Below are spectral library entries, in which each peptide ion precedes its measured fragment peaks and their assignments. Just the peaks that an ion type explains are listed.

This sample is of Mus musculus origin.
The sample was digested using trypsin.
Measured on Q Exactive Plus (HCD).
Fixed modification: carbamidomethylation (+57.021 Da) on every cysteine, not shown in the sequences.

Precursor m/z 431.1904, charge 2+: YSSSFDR
60.045 / 4 (Imm-S)
112.087 / 3 (Imm-R-NH3)
120.081 / 5 (Imm-F)
136.075 / 100 (Imm-Y)
175.119 / 26 (y1)
223.107 / 22 (a2)
233.092 / 5 (b2-H2O)
251.101 / 5 (b2)
273.119 / 3 (y2-NH3)
437.214 / 4 (y3)
524.246 / 8 (y4)
611.277 / 27 (y5)
680.296 / 2 (y6-H2O)
698.308 / 22 (y6)
Confidence: 98%

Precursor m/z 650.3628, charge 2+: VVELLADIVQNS
101.071 / 48 (Imm-Q)
102.055 / 27 (Imm-E)
106.050 / 14 (y1)
171.149 / 100 (a2)
199.144 / 80 (b2)
202.082 / 25 (y2-H2O)
203.066 / 42 (y2-NH3)
220.093 / 41 (y2)
300.155 / 51 (internal LAD)
328.187 / 84 (b3)
330.140 / 42 (y3-H2O)
331.123 / 31 (y3-NH3)
348.153 / 22 (y3)
399.225 / 23 (internal ADIV)
430.193 / 13 (y4-NH3)
441.271 / 48 (b4)
455.288 / 25 (internal VELL)
554.357 / 26 (b5)
625.397 / 16 (b6)
641.353 / 17 (p-H2O^2)
740.419 / 48 (b7)
Confidence: 99%

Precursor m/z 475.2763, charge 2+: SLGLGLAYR
86.097 / 100 (Imm-L/I)
112.087 / 2 (Imm-R-NH3)
136.075 / 15 (Imm-Y)
143.118 / 10 (internal LG-CO)
157.133 / 5 (internal LA-CO)
158.092 / 4 (y1-NH3)
171.112 / 4 (internal LG)
173.128 / 72 (a2)
175.119 / 17 (y1)
183.113 / 4 (b2-H2O)
185.128 / 3 (internal LA)
201.123 / 22 (b2)
228.134 / 4 (internal GLG)
258.144 / 16 (b3)
321.156 / 2 (y2-NH3)
392.192 / 3 (y3-NH3)
409.219 / 5 (y3)
522.305 / 4 (y4)
579.323 / 26 (y5)
692.409 / 5 (y6)
749.428 / 40 (y7)
Confidence: 99%